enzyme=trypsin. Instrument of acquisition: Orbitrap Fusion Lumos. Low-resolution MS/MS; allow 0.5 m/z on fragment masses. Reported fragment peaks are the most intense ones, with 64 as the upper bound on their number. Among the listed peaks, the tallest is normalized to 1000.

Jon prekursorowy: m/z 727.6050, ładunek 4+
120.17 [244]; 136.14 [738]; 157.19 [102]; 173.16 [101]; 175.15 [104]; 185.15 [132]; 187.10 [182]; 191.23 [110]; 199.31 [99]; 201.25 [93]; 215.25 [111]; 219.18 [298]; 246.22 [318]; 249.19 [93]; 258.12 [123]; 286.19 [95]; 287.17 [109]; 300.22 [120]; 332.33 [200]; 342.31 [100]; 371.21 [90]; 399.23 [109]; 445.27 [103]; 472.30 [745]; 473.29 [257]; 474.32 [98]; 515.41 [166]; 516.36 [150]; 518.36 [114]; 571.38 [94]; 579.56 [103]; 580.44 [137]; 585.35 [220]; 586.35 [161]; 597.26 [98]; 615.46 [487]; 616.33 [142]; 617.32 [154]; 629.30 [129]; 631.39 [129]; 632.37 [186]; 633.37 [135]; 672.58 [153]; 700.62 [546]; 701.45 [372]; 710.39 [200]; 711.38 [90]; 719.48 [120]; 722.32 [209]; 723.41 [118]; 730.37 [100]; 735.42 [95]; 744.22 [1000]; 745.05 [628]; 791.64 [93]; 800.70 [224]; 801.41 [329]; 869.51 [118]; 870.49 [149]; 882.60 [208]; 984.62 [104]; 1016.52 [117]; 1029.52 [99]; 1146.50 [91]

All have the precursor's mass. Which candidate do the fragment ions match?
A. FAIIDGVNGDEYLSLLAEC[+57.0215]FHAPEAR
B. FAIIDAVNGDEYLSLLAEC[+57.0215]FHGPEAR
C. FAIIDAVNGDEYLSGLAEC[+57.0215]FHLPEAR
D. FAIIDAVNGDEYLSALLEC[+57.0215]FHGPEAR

Option C, FAIIDAVNGDEYLSGLAEC[+57.0215]FHLPEAR. In terms of matched b and y ions, the counts are 8 for A, 12 for B, 19 for C and 12 for D.

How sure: 99%
Marked peaks: 120.17 (immonium F), 136.14 (immonium Y), 157.19 (y1-H2O), 175.15 (y1), 191.23 (a2), 219.18 (b2), 246.22 (y2), 332.33 (b3), 445.27 (b4), 472.30 (y4), 473.29 (y4+i), 515.41 (y8^2), 585.35 (y5), 615.46 (y10^2), 631.39 (b6), 700.62 (y12^2), 722.32 (y6), 723.41 (y6+i), 730.37 (b7), 744.22 (y13^2), 791.64 (y14-H2O^2), 800.70 (y14^2), 869.51 (y7), 1016.52 (b10), 1029.52 (y8)